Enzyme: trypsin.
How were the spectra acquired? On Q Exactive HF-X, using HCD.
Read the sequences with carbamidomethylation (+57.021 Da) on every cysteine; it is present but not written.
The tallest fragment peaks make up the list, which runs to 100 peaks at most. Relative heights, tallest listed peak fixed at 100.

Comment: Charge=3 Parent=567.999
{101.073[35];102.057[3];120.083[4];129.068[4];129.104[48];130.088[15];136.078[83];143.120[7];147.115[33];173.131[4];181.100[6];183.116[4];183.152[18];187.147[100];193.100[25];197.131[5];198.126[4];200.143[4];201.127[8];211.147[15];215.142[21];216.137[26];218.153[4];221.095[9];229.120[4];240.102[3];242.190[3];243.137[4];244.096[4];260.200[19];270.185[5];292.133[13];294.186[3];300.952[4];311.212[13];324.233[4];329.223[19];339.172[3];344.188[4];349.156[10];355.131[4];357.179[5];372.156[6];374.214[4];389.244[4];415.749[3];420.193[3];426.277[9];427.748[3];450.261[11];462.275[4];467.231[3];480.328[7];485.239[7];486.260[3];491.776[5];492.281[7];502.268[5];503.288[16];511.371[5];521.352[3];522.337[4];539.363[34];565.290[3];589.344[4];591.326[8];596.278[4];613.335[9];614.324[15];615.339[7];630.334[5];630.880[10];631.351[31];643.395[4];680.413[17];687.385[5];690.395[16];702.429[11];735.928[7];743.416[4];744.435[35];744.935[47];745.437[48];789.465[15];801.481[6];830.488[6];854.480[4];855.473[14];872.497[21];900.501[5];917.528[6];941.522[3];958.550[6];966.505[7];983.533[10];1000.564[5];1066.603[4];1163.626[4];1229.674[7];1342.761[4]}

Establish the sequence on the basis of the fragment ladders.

Precursor (3+) at m/z 567.999: neutral mass 1700.975 Da.

y ladder from the C-terminus, baseline water + proton = 19.018:
y1 147.115: +128.097 = K
y2 260.200: +113.085 = L/I
y3 389.244: +129.044 = E
y4 503.288: +114.044 = N
y5 631.351: +128.063 = Q
y6 744.435: +113.084 = L/I
y7 872.497: +128.062 = Q
y8 1000.564: +128.067 = Q
y9 1163.626: +163.062 = Y
Last y ion to MH+: 538.36 = a gap (residues unknown)

Start at 1.007 (a proton) and follow the b series from the N-terminus:
b2 216.137: +215.130 = a gap that may be K + S (this step gives no order)
b3 329.223: +113.086 = L/I
b4 426.277: +97.054 = P
b5 539.363: +113.086 = L/I
b6 702.429: +163.066 = Y
b7 830.488: +128.059 = Q
b8 958.550: +128.062 = Q

These steps get as far as (215.130 Da)LPLYQQLQNELK, leaving the gaps open. Each L may be isoleucine.

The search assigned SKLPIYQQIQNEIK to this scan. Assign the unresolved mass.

215.130 = SK (calculated 215.127)
Calculated mass 1700.946 Da; observed 1700.975 Da.

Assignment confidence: 0.99
Peak assignments: 101.073 imm(Q), 102.057 imm(E), 129.104 y1-H2O, 130.088 y1-NH3, 136.078 imm(Y), 147.115 y1, 183.152 internal LP-CO, 198.126 b2-H2O, 211.147 internal LP, 215.142 internal EI-CO, 216.137 b2, 242.190 y2-H2O, 243.137 internal EI, 244.096 internal NE, 260.200 y2, 270.185 b5(2+), 292.133 internal YQ, 311.212 b3-H2O, 324.233 internal LPI, 329.223 b3, 339.172 internal NEI-H2O, 357.179 internal NEI, 372.156 internal QNE, 374.214 internal PIY, 389.244 y3, 415.749 b7(2+), 420.193 internal YQQ, 426.277 b4, 427.748 y7-H2O(2+), 485.239 internal IQNE, 486.260 y4-NH3, 491.776 y8-H2O(2+), 503.288 y4, 511.371 a5, 521.352 b5-H2O, 522.337 b5-NH3, 539.363 b5, 613.335 y5-H2O, 614.324 y5-NH3, 630.334 internal PIYQQ, 631.351 y5, 687.385 y11(2+), 702.429 b6, 743.416 internal PIYQQI, 744.435 y6, 830.488 b7, 854.480 y7-H2O, 855.473 y7-NH3, 872.497 y7, 941.522 b8-NH3, 958.550 b8, 983.533 y8-NH3, 1000.564 y8, 1163.626 y9